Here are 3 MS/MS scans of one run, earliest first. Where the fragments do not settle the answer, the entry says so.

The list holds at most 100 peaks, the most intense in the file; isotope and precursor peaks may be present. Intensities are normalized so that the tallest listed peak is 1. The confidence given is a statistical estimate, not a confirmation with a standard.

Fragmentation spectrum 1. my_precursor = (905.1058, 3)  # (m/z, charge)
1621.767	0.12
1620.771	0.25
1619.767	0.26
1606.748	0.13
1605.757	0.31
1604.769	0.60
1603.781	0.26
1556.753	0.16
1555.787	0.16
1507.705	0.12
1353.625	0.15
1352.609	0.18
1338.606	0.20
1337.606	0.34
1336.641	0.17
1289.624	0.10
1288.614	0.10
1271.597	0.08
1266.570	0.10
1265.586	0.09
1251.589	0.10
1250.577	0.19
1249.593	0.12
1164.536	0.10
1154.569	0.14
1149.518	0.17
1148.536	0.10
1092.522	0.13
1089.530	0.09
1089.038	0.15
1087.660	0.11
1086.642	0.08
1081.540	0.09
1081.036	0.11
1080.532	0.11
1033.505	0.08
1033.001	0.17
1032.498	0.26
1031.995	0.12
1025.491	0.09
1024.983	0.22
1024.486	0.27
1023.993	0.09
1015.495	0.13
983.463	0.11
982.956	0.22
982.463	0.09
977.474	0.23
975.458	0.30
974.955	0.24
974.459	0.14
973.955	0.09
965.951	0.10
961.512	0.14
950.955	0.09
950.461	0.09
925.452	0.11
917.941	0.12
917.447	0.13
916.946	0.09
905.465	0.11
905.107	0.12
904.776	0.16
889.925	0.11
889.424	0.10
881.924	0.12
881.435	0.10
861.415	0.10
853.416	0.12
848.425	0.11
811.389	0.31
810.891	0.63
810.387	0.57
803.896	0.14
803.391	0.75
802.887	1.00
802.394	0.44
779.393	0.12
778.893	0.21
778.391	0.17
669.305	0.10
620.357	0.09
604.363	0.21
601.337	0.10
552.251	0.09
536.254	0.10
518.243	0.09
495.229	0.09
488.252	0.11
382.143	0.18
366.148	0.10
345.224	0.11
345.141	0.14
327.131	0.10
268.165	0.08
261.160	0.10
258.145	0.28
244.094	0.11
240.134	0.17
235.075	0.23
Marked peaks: 345.224 y3; 604.363 y5; 848.425 y7; 977.474 y8; 1148.536 y10; 1249.593 y11; 1603.781 y15; 802.394 y15^2+; 881.435 y17^2+; 916.946 y18^2+; 974.459 y19^2+; 1023.993 y20^2+; 1080.532 y21^2+; 258.145 b3; 552.251 b5; 950.461 b9; 965.951 y19-NH3^2+; 1015.495 y20-NH3^2+; 240.134 b3-H2O; 488.252 b5-CH4SO; 601.337 b6-CH4SO; 861.415 b8-H2O; 244.094 internal DAG; 268.165 internal PGL; 345.141 internal DAGT; 382.143 internal SM(ox)F; 495.229 internal ISM(ox)F; 917.447 y18^2+ iso1; 917.941 y18^2+ iso2; 974.955 y19^2+ iso1; 975.458 y19^2+ iso2; 1024.486 y20^2+ iso1; 1024.983 y20^2+ iso2; 1025.491 y20^2+ iso3; 1081.036 y21^2+ iso1; 1081.540 y21^2+ iso2
Candidate peptides:
* GISM(ox)FLVDAGTPGLSTGNEEDKMGIR picked at isotope +2: possible
* GISMFLVDAGTP(ox)GLSTGNEEDKMGIR picked at isotope +2: possible
Protein match: Acyl-CoA dehydrogenase, C-terminal domain protein (ANACAC_01346, B0MCQ4) | Position in protein: 178-203 | Species: Anaerostipes caccae

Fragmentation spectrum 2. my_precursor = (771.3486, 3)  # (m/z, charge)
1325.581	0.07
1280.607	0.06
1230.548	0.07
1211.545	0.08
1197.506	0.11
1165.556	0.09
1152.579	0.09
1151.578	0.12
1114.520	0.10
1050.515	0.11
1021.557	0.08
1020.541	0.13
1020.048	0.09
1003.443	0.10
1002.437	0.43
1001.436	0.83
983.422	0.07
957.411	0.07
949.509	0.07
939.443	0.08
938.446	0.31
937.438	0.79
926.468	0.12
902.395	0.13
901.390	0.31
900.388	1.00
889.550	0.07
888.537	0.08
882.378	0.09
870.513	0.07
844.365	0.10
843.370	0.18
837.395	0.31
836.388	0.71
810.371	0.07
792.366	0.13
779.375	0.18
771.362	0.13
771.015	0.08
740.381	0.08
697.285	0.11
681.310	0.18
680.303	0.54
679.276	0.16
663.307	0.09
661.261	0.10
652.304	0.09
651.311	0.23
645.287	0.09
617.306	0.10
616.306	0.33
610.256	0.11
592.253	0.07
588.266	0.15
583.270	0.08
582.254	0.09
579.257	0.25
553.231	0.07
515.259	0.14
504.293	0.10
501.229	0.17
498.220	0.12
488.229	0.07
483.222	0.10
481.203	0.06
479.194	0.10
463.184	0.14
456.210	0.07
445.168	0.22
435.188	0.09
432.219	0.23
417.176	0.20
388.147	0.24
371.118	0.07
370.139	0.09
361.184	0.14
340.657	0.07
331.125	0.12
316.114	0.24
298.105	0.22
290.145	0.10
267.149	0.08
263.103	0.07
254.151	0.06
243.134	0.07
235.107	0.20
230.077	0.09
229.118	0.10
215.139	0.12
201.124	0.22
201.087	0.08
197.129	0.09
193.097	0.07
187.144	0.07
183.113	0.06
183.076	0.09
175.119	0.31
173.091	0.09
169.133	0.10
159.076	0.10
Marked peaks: 175.119 y1; 290.145 y2; 361.184 y3; 432.219 y4; 579.257 y5; 680.303 y6; 340.657 y6^2+; 843.370 y7; 900.388 y8; 1001.436 y9; 501.229 y9^2+; 1114.520 y10; 201.087 b2; 316.114 b3; 463.184 b4; 610.256 b5; 697.285 b6; 810.371 b7; 1197.506 b11; 515.259 y5-CH4SO; 616.306 y6-CH4SO; 836.388 y8-CH4SO; 882.378 y8-H2O; 937.438 y9-CH4SO; 983.422 y9-H2O; 1050.515 y10-CH4SO; 1165.556 y11-CH4SO; 1211.545 y11-H2O; 1325.581 y12-H2O; 183.076 b2-H2O; 298.105 b3-H2O; 445.168 b4-H2O; 679.276 b6-H2O; 792.366 b7-H2O; 173.091 a2; 435.188 a4; 582.254 a5; 771.015 parent^3+; 159.076 internal GT; 183.113 internal SI-H2O; 187.144 internal LT-CO; 197.129 internal LT-H2O; 201.124 internal SI; 215.139 internal LT; 229.118 internal DL; 230.077 internal ND; 235.107 internal FS; 263.103 internal DF; 331.125 internal TND; 388.147 internal GTND; 617.306 y6-CH4SO iso1; 681.310 y6 iso1; 837.395 y8-CH4SO iso1; 901.390 y8 iso1; 902.395 y8 iso2; 938.446 y9-CH4SO iso1; 939.443 y9-CH4SO iso2; 1002.437 y9 iso1; 1003.443 y9 iso2
Candidate peptides:
* EADFFSIGTNDLTGYTM(ox)AADR picked at isotope +1: confident
Chemical formula: C99H147N25O37S | Monoisotopic mass: 2310.0110 Da | Bond coverage: 16 of 20 | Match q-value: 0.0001 | Protein match: Phosphoenolpyruvate-protein phosphotransferase (ptsP, B0MJA7) | Position in protein: 443-463 | Species: Anaerostipes caccae

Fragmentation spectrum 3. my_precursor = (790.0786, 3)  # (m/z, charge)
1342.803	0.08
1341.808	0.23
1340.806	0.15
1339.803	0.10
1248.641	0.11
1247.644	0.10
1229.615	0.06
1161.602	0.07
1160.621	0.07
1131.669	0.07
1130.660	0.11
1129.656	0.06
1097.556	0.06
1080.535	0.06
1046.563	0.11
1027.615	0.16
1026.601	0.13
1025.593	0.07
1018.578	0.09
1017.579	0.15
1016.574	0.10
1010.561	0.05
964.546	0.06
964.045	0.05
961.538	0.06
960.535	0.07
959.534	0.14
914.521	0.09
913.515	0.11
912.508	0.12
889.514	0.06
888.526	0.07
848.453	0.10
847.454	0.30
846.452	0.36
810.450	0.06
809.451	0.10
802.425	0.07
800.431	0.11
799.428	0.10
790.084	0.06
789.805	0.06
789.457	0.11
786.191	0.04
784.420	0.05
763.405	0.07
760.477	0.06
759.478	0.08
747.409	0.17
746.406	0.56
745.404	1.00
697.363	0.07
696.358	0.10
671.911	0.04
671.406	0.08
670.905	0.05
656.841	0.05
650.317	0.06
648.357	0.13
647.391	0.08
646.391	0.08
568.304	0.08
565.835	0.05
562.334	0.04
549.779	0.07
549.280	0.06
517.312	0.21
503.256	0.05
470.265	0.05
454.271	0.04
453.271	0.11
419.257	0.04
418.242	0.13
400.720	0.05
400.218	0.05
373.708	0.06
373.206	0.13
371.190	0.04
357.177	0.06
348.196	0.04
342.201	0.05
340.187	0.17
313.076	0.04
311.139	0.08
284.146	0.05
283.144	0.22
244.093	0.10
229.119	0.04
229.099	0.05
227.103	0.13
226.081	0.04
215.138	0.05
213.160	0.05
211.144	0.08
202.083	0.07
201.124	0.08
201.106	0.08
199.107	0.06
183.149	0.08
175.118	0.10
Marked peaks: 175.118 y1; 418.242 y4; 517.312 y5; 648.357 y6; 745.404 y7; 373.206 y7^2+; 846.452 y8; 959.534 y9; 1046.563 y10; 1160.621 y11; 1247.644 y12; 311.139 b2; 650.317 b5; 763.405 b6; 283.144 a2; 340.187 internal PEL; 342.201 internal LID; 357.177 internal IDQ; 453.271 internal PELI; 470.265 internal LIDQ; 696.358 internal PELIDQ; 284.146 a2 iso1; 373.708 y7^2+ iso1; 454.271 internal PELI iso1; 697.363 internal PELIDQ iso1; 746.406 y7 iso1; 747.409 y7 iso2; 847.454 y8 iso1; 848.453 y8 iso2; 960.535 y9 iso1; 961.538 y9 iso2; 1248.641 y12 iso1
Candidate peptides:
* YFPELIDQISNSLTPMVATAR picked at isotope +2: confident
Chemical formula: C106H168N26O33S | Monoisotopic mass: 2365.1988 Da | Bond coverage: 13 of 20 | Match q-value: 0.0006 | Protein match: 4Fe-4S binding domain protein (ANACAC_03651, B0MJ46) | Position in protein: 308-328 | Species: Anaerostipes caccae

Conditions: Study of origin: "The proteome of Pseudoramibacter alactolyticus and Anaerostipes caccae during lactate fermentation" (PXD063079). Species listed for the study: Anaerostipes caccae and Pseudoramibacter alactolyticus. Experimental condition: material: cells; time: mid-exponential phase. Cleaved with trypsin. Instrument: Q Exactive; fragmentation: HCD.